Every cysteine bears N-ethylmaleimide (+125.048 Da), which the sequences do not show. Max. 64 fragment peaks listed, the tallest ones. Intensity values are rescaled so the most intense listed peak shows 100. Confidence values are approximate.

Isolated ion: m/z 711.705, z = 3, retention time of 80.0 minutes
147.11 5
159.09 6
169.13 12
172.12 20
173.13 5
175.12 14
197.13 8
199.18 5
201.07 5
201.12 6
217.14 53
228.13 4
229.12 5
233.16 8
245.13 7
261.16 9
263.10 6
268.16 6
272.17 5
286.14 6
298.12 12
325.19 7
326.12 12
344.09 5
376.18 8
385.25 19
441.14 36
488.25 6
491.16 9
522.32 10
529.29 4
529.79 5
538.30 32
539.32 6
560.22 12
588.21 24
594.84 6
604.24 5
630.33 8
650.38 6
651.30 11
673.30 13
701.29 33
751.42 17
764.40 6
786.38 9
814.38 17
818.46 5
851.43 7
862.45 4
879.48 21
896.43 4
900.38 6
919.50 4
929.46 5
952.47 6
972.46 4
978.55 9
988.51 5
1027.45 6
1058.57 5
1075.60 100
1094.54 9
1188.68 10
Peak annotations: 175.12 is y1 | 385.25 is y3 | 522.32 is y4 | 650.38 is y5 | 751.42 is y6 | 879.48 is y7 | 978.55 is y8 | 1075.60 is y9 | 538.30 is y9++ | 1188.68 is y10 | 594.84 is y10++ | 630.33 is y15+++ | 245.13 is b2 | 862.45 is y7-NH3 | 1058.57 is y9-NH3 | 529.79 is y9-NH3++ | 217.14 is a2 | 169.13 is int(PV-CO) | 197.13 is int(PV) | 228.13 is int(VQ) | 233.16 is int(FL-CO) | 261.16 is int(FL) | 263.10 is int(DF) | 298.12 is int(PC-CO) | 325.19 is int(PVQ) | 326.12 is int(PC) | 344.09 is int(CD) | 376.18 is int(DFL) | 441.14 is int(PCD) | 491.16 is int(CDF) | 588.21 is int(PCDF) | 701.29 is int(PCDFL) | 814.38 is int(PCDFLI)
Putative IDs:
1) MIPCDFLIPVQTQHPIR [confident]
Molecular formula: C97H153N25O25S2 | Calculated mass: 2132.0911 Da | Intensity explained: 72% | Backbone bonds with an ion: 10 of 16 | Source protein: Glucose-6-phosphate isomerase (Gpi, Q6P6V0) | Position in protein: 401-417 | Neutral mass: 2132.093 Da
Likely interfering peptide: VSVVEPGNFIAATSLYSPER/3 at m/z 712.70, with 488.25 is y4 | 851.43 is y7 | 952.47 is y8 | 1094.54 is y10

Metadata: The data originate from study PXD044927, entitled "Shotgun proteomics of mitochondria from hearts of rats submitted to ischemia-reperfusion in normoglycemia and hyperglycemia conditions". The analysed material came from Rattus norvegicus. Enzymatic digestion was performed using trypsin. The measurements were made on Q Exactive HF.